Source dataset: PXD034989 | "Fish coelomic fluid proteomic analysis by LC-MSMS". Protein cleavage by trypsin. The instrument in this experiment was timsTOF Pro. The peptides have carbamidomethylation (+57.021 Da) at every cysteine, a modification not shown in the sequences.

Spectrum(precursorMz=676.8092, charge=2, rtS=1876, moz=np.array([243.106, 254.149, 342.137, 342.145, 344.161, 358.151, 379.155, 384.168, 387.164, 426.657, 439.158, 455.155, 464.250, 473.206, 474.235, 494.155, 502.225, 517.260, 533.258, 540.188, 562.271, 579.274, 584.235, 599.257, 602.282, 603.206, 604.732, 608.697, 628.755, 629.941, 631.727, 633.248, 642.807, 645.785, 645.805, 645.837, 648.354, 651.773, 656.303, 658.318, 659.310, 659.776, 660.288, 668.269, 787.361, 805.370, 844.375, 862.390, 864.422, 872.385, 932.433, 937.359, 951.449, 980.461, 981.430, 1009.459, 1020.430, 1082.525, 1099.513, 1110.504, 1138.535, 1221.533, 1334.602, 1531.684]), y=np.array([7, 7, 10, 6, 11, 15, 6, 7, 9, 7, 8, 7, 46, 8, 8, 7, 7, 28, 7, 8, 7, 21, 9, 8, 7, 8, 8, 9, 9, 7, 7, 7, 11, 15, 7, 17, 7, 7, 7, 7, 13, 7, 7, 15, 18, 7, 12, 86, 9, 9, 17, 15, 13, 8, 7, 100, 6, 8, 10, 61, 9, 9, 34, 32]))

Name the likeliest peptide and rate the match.
NQTFGEPDGPYK, probability 99%

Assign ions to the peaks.
y4 = 464.250, y5 = 579.274, y7 = 805.370, y8 = 862.390, y9 = 1009.459, y10 = 1110.504, b2 = 243.106, y6-H2O = 658.318, y7-H2O = 787.361, y8-H2O = 844.375, y11-NH3 = 1221.533

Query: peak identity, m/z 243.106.
At m/z 243.106 the ion is b2, which denotes the first 2 residues (NQ), charge 1+.

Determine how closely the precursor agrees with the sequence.
Taking 676.8095 as the calculated m/z, the error equals -0.4 ppm.